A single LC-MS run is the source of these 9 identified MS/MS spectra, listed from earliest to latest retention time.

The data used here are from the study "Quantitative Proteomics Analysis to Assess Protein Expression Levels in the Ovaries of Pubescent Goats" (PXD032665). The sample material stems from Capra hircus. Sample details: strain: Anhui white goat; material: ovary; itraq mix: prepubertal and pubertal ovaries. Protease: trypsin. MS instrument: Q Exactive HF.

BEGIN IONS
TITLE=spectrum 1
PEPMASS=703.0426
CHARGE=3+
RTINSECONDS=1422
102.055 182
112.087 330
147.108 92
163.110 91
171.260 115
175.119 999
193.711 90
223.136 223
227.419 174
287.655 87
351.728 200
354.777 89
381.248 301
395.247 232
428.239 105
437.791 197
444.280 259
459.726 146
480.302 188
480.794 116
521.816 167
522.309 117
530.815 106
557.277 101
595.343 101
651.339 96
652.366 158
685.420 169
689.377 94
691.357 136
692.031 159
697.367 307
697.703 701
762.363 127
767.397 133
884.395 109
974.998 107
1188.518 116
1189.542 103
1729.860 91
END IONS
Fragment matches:
175.119,y1 +R
223.136,y3^2+ +NR
287.655,y4^2+ +E
459.726,y7^2+ +NTE
351.728,b3^2+ +[iTRAQ8plex]-RLQ
395.247,b4^2+ +S
480.302,b6^2+ +IG
530.815,b7^2+ +T
595.343,b8^2+ +E
652.366,b9^2+ +N
428.239,y3-NH3
557.277,y4-NH3
1188.518,y10-NH3
685.420,b3-NH3
521.816,b7-H2O^2+
522.309,b7-NH3^2+
697.367,precursor-NH3^3+
102.055,immonium E
112.087,immonium R-NH3
697.703,precursor-NH3^3+ isotope
Sequence: [iTRAQ8plex]-RLQSIGTENTEENRR
Conf.: confident, 99%
Modifications: an iTRAQ 8-plex tag on the N-terminus; Elemental formula: C78[13C]7H147N30[15N]O31

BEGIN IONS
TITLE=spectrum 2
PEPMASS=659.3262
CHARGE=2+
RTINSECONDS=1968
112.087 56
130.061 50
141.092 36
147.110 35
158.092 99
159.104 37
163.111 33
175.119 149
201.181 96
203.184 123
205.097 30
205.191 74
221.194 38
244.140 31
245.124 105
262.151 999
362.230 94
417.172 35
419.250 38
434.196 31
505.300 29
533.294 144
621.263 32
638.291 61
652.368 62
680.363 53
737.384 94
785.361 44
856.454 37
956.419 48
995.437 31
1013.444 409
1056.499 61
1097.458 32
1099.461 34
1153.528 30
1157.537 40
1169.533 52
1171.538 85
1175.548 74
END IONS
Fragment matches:
175.119,y1 +R
262.151,y2 +S
434.196,y4 +GD
638.291,y6 +GF
785.361,y7 +F
956.419,y9 +GN
362.230,b1 +[iTRAQ8plex]-G
419.250,b2 +G
533.294,b3 +N
680.363,b4 +F
737.384,b5 +G
1056.499,b8 +FGD
158.092,y1-NH3
244.140,y2-H2O
245.124,y2-NH3
417.172,y4-NH3
621.263,y6-NH3
505.300,a3
652.368,a4
205.097,internal FG
112.087,immonium R-NH3
Sequence: [iTRAQ8plex]-GGNFGFGDSR
Conf.: confident, 99%
Modifications: an iTRAQ 8-plex tag on the N-terminus; Elemental formula: C50[13C]7H84N17[15N]O18

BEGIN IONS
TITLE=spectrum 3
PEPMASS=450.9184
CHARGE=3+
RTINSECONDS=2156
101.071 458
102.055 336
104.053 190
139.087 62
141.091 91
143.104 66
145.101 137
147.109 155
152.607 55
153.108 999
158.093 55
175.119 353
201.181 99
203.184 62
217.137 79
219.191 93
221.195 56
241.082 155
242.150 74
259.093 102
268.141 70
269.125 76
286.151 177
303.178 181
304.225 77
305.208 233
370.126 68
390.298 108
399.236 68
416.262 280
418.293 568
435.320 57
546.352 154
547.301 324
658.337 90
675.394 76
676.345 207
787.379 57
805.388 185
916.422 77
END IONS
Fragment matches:
175.119,y1 +R
303.178,y2 +Q
416.262,y3 +L
547.301,y4 +M
676.345,y5 +E
805.388,y6 +E
418.293,b1 +[iTRAQ8plex]-L
546.352,b2 +Q
675.394,b3 +E
158.093,y1-NH3
286.151,y2-NH3
399.236,y3-NH3
658.337,y5-H2O
787.379,y6-H2O
916.422,y7-NH3
390.298,a1
241.082,internal EE-H2O
242.150,internal LQ
259.093,internal EE
101.071,immonium Q
102.055,immonium E
104.053,immonium M
Sequence: [iTRAQ8plex]-LQEEMLQR
Conf.: probable, 90%
Modifications: an iTRAQ 8-plex tag on the N-terminus; Elemental formula: C50[13C]7H99N16[15N]O18S

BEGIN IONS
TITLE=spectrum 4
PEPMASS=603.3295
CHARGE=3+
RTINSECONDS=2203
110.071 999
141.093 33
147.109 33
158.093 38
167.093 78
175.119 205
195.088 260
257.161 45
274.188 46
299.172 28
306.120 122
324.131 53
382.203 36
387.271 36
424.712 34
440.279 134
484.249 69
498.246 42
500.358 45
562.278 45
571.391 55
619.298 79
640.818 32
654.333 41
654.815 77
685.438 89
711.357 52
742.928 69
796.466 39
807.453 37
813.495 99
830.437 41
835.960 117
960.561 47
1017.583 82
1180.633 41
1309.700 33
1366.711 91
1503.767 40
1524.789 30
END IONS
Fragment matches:
175.119,y1 +R
274.188,y2 +V
387.271,y3 +I
500.358,y4 +L
571.391,y5 +A
685.438,y6 +N
813.495,y7 +Q
960.561,y8 +F
1017.583,y9 +G
1180.633,y10 +Y
1309.700,y11 +E
1366.711,y12 +G
424.712,b5^2+
498.246,b6^2+ +F
562.278,b7^2+ +Q
619.298,b8^2+ +N
654.815,b9^2+ +A
711.357,b10^2+ +L
158.093,y1-NH3
257.161,y2-NH3
796.466,y7-NH3
299.172,internal NAL
110.071,immonium H
Sequence: [iTRAQ8plex]-HGEYGFQNALIVR
Conf.: confident, 99%
Modifications: an iTRAQ 8-plex tag on the N-terminus; Elemental formula: C75[13C]7H126N23[15N]O22

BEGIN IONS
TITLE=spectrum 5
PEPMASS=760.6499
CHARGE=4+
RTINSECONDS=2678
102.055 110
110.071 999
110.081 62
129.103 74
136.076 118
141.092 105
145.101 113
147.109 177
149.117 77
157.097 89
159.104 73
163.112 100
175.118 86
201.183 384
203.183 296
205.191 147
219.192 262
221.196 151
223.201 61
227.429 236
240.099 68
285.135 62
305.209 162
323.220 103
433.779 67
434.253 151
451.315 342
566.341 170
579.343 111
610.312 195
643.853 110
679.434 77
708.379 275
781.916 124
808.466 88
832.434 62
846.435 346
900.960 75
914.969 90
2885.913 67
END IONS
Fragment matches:
451.315,y1 +K[iTRAQ8plex]
566.341,y2 +D
679.434,y3 +L
808.466,y4 +E
434.253,b1 +[iTRAQ8plex]-E
433.779,b2^2+ +K[iTRAQ8plex]
579.343,b4^2+ +YQ
643.853,b5^2+ +E
708.379,b6^2+ +E
781.916,b7^2+ +F
846.435,b8^2+ +E
914.969,b9^2+ +H
610.312,b9^3+
285.135,internal HF
102.055,immonium E
110.071,immonium H
136.076,immonium Y
305.209,tag ion
Sequence: [iTRAQ8plex]-EK[iTRAQ8plex]YQEEFEHFQQELDK[iTRAQ8plex]
Conf.: confident, 99%
Modifications: an iTRAQ 8-plex tag on the N-terminus, an iTRAQ 8-plex tag on K2 and an iTRAQ 8-plex tag on K16; Elemental formula: C116[13C]21H207N32[15N]3O42

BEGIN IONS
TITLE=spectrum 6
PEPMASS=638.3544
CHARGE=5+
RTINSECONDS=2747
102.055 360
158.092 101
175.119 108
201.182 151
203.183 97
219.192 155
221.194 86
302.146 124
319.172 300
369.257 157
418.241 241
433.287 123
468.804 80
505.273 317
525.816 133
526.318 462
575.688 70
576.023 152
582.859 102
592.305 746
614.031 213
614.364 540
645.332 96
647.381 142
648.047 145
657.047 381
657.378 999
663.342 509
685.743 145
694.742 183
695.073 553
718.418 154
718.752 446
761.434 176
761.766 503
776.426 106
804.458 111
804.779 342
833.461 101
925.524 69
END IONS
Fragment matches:
175.119,y1 +R
319.172,y3 +SG
418.241,y4 +V
505.273,y5 +S
592.305,y6 +S
663.342,y7 +A
776.426,y8 +L
369.257,b1^2+ +[iTRAQ8plex]-K[iTRAQ8plex]
433.287,b2^2+ +Q
468.804,b3^2+ +A
526.318,b4^2+ +D
582.859,b5^2+ +L
647.381,b6^2+ +E
576.023,b7^3+ +K[iTRAQ8plex]
614.364,b8^3+ +D
657.378,b9^3+ +E
695.073,b10^3+ +L
718.752,b11^3+ +A
761.766,b12^3+ +E
804.779,b13^3+ +E
158.092,y1-NH3
302.146,y3-NH3
645.332,y7-H2O
102.055,immonium E
Sequence: [iTRAQ8plex]-K[iTRAQ8plex]QADLEK[iTRAQ8plex]DELAEELASSVSGR
Conf.: confident, 99%
Modifications: an iTRAQ 8-plex tag on the N-terminus, an iTRAQ 8-plex tag on K1 and an iTRAQ 8-plex tag on K7; Elemental formula: C115[13C]21H231N36[15N]3O47

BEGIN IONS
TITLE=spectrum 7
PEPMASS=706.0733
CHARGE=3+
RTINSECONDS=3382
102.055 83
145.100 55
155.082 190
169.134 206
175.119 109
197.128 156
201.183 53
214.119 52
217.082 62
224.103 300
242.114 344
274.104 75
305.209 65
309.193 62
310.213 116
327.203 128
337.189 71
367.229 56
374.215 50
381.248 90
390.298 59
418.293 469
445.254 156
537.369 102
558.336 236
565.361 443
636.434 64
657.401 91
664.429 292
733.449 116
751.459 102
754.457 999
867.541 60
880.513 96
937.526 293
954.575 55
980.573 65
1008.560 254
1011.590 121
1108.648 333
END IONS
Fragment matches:
175.119,y1 +R
374.215,y4 +AAG
445.254,y5 +A
558.336,y6 +L
657.401,y7 +V
754.457,y8 +P
867.541,y9 +L
954.575,y10 +S
1011.590,y11 +G
1108.648,y12 +P
418.293,b1 +[iTRAQ8plex]-L
565.361,b2 +F
664.429,b3 +V
751.459,b4 +S
880.513,b5 +E
937.526,b6 +G
1008.560,b7 +A
733.449,b4-H2O
390.298,a1
537.369,a2
636.434,a3
980.573,a7
155.082,internal PG
169.134,internal PV-CO
197.128,internal PV
214.119,internal AAA
217.082,internal SE
224.103,internal PGS-H2O
242.114,internal PGS
274.104,internal SEG
310.213,internal LPV
327.203,internal LAAA
381.248,internal PVLA
102.055,immonium E
Sequence: [iTRAQ8plex]-LFVSEGAPGSLPVLAAAGR
Conf.: confident, 99%
Modifications: an iTRAQ 8-plex tag on the N-terminus; Elemental formula: C89[13C]7H158N25[15N]O27

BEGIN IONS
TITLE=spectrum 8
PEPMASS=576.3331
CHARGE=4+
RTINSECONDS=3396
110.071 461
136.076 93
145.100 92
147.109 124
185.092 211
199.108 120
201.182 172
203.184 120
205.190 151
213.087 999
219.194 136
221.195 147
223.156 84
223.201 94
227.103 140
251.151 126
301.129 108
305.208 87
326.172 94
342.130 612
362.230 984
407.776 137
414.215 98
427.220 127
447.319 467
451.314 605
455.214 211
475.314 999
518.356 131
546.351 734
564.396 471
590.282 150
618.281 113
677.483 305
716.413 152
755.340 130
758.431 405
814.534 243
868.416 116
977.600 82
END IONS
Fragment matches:
451.314,y1 +K[iTRAQ8plex]
564.396,y2 +I
677.483,y3 +L
814.534,y4 +H
407.776,y4^2+
977.600,y5 +Y
716.413,y9^2+
362.230,b1 +[iTRAQ8plex]-G
475.314,b2 +L
546.351,b3 +A
758.431,b5 +PD
447.319,a2
518.356,a3
185.092,internal PD-CO
213.087,internal PD
301.129,internal YH
342.130,internal PED
110.071,immonium H
136.076,immonium Y
305.208,tag ion
Sequence: [iTRAQ8plex]-GLAPDLPEDLYHLIK[iTRAQ8plex]
Conf.: confident, 99%
Modifications: an iTRAQ 8-plex tag on the N-terminus and an iTRAQ 8-plex tag on K15; Elemental formula: C93[13C]14H172N24[15N]2O29

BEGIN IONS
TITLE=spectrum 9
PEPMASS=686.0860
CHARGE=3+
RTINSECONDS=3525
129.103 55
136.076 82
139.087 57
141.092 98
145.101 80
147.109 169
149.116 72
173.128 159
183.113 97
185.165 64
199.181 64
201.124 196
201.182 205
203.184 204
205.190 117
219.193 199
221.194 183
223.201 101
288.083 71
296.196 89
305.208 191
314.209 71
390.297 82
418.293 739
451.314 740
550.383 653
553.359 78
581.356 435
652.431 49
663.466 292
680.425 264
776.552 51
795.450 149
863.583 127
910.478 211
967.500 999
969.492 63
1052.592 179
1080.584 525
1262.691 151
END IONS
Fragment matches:
451.314,y1 +K[iTRAQ8plex]
550.383,y2 +V
663.466,y3 +L
776.552,y4 +L
863.583,y5 +S
418.293,b1 +[iTRAQ8plex]-I
581.356,b2 +Y
680.425,b3 +V
795.450,b4 +D
910.478,b5 +D
967.500,b6 +G
1080.584,b7 +L
1262.691,b9-H2O
390.297,a1
553.359,a2
652.431,a3
1052.592,a7
173.128,internal IS-CO
183.113,internal IS-H2O
201.124,internal IS
288.083,internal DDG
136.076,immonium Y
305.208,tag ion
Sequence: [iTRAQ8plex]-IYVDDGLISLLVK[iTRAQ8plex]
Conf.: confident, 99%
Modifications: an iTRAQ 8-plex tag on the N-terminus and an iTRAQ 8-plex tag on K13; Elemental formula: C82[13C]14H162N20[15N]2O26